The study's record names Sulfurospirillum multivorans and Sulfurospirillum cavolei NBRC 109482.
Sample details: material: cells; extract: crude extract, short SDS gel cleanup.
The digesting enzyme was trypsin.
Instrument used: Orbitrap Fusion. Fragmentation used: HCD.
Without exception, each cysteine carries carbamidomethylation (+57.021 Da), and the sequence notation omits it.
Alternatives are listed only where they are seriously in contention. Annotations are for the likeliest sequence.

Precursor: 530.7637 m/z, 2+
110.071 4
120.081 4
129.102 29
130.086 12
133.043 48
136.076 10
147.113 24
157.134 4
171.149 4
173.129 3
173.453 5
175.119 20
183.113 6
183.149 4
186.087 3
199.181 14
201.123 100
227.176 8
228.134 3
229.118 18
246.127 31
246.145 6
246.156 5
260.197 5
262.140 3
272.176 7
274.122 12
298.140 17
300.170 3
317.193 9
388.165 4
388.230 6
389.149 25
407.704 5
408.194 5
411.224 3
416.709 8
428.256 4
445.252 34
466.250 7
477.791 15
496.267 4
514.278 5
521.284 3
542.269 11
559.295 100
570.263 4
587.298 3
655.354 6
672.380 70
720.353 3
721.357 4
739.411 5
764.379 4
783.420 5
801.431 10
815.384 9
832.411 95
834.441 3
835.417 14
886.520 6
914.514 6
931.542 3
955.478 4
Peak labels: [(175.12, "y_1"), (246.16, "y_2"), (317.19, "y_3"), (388.23, "y_4"), (445.25, "y_5"), (559.30, "y_6"), (672.38, "y_7"), (832.41, "y_8"), (416.71, "y_8++"), (229.12, "b_2"), (389.15, "b_3"), (300.17, "y_3-NH3"), (542.27, "y_6-NH3"), (655.35, "y_7-NH3"), (408.19, "y_8-NH3++"), (201.12, "a_2"), (228.13, "int LN"), (246.13, "int IC-CO"), (274.12, "int IC"), (388.17, "int CLN"), (133.04, "imm. C(cam)")]
Rank 1: DICLNGAAAR
Confidence: 0.99
Alternatives: none found
Monoisotopic mass: 1059.5131 Da | Mass error: -0.3 ppm | Explained intensity: 67% | Bond coverage: 8 of 9 | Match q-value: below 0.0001 | Observed mass: 1059.513 Da | Stretches of unproven order: D1-I2